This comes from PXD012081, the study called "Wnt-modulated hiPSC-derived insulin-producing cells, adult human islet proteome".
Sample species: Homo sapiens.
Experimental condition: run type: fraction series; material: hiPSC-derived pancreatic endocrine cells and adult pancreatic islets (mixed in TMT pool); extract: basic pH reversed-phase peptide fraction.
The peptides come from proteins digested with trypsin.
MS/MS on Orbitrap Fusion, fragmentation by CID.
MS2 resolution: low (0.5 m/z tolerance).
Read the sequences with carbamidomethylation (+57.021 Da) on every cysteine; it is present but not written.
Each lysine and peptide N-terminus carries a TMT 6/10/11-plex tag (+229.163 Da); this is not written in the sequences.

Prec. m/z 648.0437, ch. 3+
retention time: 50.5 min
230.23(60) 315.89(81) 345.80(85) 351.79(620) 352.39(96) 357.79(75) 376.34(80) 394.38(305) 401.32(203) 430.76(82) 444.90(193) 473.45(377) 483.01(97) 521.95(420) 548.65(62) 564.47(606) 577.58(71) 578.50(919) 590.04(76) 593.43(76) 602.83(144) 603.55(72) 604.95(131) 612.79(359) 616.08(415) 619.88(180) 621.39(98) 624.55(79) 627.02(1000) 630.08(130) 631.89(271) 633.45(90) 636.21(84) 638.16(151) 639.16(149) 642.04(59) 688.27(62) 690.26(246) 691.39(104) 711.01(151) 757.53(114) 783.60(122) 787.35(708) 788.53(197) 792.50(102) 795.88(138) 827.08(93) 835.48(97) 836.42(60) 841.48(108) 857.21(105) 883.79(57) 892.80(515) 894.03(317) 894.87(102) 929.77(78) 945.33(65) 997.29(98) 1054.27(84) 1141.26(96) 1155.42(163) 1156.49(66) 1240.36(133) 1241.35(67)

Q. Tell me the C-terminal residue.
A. Arginine, i.e. R.

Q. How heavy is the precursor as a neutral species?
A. From (m/z − 1.00728) × 3 we get 1941.109 Da.

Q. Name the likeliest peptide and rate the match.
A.
1. KDVSGPLPPAYSPR, probability 99%

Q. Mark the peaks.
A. 351.79 -> b_2²⁺, 394.38 -> y_7²⁺, 401.32 -> b_3²⁺, 444.90 -> b_4²⁺, 473.45 -> b_5²⁺, 521.95 -> y_4, 578.50 -> b_7²⁺, 627.02 -> b_8²⁺, 642.04 -> prec-H2O³⁺, 690.26 -> y_6, 691.39 -> y_6 iso1, 711.01 -> b_10²⁺, 787.35 -> y_7, 788.53 -> y_7 iso1, 792.50 -> b_11²⁺, 945.33 -> b_5, 997.29 -> y_9, 1054.27 -> y_10, 1141.26 -> y_11, 1155.42 -> b_7, 1156.49 -> b_7 iso1, 1240.36 -> y_12, 1241.35 -> y_12 iso1

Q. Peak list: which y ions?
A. y4, y6, y7, y9, y10, y11 and y12.

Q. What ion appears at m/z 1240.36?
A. It is y_12 at m/z 1240.36: the last 12 residues (VSGPLPPAYSPR), charge 1+.